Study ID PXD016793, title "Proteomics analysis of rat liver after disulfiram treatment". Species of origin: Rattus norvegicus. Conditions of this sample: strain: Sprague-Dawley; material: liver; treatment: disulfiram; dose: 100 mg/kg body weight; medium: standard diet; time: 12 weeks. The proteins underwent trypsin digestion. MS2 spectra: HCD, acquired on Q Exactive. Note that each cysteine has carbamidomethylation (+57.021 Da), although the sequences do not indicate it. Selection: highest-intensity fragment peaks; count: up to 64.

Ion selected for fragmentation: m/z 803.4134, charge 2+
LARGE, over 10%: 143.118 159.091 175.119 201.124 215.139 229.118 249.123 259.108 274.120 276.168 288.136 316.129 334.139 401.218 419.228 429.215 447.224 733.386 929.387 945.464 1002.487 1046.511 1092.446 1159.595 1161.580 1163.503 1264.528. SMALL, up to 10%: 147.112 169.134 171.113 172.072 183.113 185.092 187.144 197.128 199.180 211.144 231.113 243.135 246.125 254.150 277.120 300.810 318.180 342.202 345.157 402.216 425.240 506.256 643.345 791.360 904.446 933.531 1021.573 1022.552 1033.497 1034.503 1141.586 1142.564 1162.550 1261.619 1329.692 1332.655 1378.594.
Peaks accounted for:
175.119: y(1) +R
276.168: y(2) +T
506.256: y(4) +TE
733.386: y(6) +NL
945.464: y(8) +PD
1046.511: y(9) +T
1159.595: y(10) +L
1329.692: y(12) +GI
277.120: b(2) +EF
334.139: b(3) +G
447.224: b(4) +I
1141.586: y(10)-H2O
1142.564: y(10)-NH3
259.108: b(2)-H2O
316.129: b(3)-H2O
429.215: b(4)-H2O
643.345: b(6)-H2O
249.123: a(2)
419.228: a(4)
143.118: int. GI-CO
171.113: int. GI
187.144: int. LT-CO
197.128: int. LT-H2O
215.139: int. LT
318.180: int. FGI
ID: EFGILTPDNLTETR (99%)
Molecular formula: C70H112N18O25
Error: +4.8 ppm
Intensity explained: 60%
Bond coverage: 9 of 13
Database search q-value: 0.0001
Precursor neutral mass: 1604.812 Da
Residues whose order the peaks leave open: E1-F2, P7-D8, N9-L10, T11-E12